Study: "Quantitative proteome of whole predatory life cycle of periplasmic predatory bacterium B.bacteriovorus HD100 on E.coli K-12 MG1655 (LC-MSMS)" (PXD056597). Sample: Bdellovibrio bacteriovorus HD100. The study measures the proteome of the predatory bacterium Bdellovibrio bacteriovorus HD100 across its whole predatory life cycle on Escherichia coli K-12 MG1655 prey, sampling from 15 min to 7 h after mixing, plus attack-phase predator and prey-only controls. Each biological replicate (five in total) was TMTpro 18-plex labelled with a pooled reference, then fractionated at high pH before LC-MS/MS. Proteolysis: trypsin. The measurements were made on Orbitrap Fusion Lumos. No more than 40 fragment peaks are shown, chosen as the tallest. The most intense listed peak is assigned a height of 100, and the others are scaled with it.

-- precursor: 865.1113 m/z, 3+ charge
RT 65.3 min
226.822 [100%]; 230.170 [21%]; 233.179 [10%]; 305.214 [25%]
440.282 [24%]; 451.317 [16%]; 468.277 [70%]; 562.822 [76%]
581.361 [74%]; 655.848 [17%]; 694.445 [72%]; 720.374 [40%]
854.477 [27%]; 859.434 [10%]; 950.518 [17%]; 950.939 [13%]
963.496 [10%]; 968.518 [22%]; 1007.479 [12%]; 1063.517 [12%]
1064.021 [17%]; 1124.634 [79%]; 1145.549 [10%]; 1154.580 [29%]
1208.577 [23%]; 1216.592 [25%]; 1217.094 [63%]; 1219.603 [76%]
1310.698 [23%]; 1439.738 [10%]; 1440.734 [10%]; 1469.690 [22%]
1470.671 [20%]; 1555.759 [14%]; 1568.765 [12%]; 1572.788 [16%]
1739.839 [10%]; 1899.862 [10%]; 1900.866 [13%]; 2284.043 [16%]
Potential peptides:
1. [TMTpro]-YLLC[Carbamidomethyl]NADEGEPGTFK[TMTpro]DR (confidence 99%)
Mods: a TMTpro tag on the N-terminus, carbamidomethylation on C4 and a TMTpro tag on K15
Formula: C101[13C]14H179N25[15N]4O36S
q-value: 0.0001
Protein's organism: Bdellovibrio bacteriovorus
Precursor neutral mass: 2592.312 Da
Residues the ladder does not order: A6-D7, G9-E10, P11-R17
Peak labels:
226.822 [100%] <none>; 230.170 [21%] <none>; 233.179 [10%] <none>; 305.214 [25%] <tag ion>
440.282 [24%] <a1>; 451.317 [16%] <none>; 468.277 [70%] <b1>; 562.822 [76%] <y7²⁺>
581.361 [74%] <b2>; 655.848 [17%] <y9²⁺>; 694.445 [72%] <b3>; 720.374 [40%] <y10²⁺>
854.477 [27%] <b4>; 859.434 [10%] <precursor-NH3³⁺>; 950.518 [17%] <int PGTFK[TMTpro]D>; 950.939 [13%] <none>
963.496 [10%] <none>; 968.518 [22%] <b5>; 1007.479 [12%] <none>; 1063.517 [12%] <y16²⁺>
1064.021 [17%] <y16²⁺ isotope>; 1124.634 [79%] <y7>; 1145.549 [10%] <none>; 1154.580 [29%] <b7>
1208.577 [23%] <none>; 1216.592 [25%] <none>; 1217.094 [63%] <none>; 1219.603 [76%] <none>
1310.698 [23%] <y9>; 1439.738 [10%] <y10>; 1440.734 [10%] <y10 isotope>; 1469.690 [22%] <b10>
1470.671 [20%] <none>; 1555.759 [14%] <none>; 1568.765 [12%] <none>; 1572.788 [16%] <none>
1739.839 [10%] <y13>; 1899.862 [10%] <y14>; 1900.866 [13%] <y14 isotope>; 2284.043 [16%] <none>